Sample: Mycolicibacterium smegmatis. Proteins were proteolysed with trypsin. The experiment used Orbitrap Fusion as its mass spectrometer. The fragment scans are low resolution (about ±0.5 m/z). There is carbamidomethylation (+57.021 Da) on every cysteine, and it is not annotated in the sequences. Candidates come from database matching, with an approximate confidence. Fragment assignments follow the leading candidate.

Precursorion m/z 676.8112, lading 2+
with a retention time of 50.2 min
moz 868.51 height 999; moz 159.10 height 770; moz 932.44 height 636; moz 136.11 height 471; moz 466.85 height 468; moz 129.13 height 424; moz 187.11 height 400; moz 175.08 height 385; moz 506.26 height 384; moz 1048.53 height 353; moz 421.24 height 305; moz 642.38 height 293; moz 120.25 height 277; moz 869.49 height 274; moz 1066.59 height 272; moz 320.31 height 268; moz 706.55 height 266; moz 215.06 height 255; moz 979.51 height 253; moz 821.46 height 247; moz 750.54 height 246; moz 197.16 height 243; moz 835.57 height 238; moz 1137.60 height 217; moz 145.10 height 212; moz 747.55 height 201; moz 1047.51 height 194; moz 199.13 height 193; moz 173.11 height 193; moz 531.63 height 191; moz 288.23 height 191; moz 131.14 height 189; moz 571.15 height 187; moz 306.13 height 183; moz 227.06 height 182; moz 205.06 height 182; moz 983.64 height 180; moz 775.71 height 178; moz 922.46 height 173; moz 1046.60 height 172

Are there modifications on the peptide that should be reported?
Yes, as follows: oxidation on M11.

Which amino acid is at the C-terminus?
It is arginine (R).

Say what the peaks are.
y1 +R: 175.08
y4 +AIM(ox): 506.26
y6 +AE: 706.55
y7 +E: 835.57
y8 +P: 932.44
y8 2+: 466.85
y9 +D: 1047.51
b2 +TG: 159.10
b3 +F: 306.13
b4 +D: 421.24
b3-H2O: 288.23
a2: 131.14
imm. F: 120.25

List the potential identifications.
TGFDPEAEAIM(ox)R
P(correct): 99%

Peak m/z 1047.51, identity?
Peak at m/z 1047.51, assigned y9: the last 9 residues (DPEAEAIMR), charge 1+.

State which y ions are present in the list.
y1, y4, y6, y7, y8 and y9.

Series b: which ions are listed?
b2, b3 and b4.

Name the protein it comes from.
Glycerol dehydratase large subunit (MSMEG_6321, A0R5V1), residues 493 to 504 (shared; other genes: 1).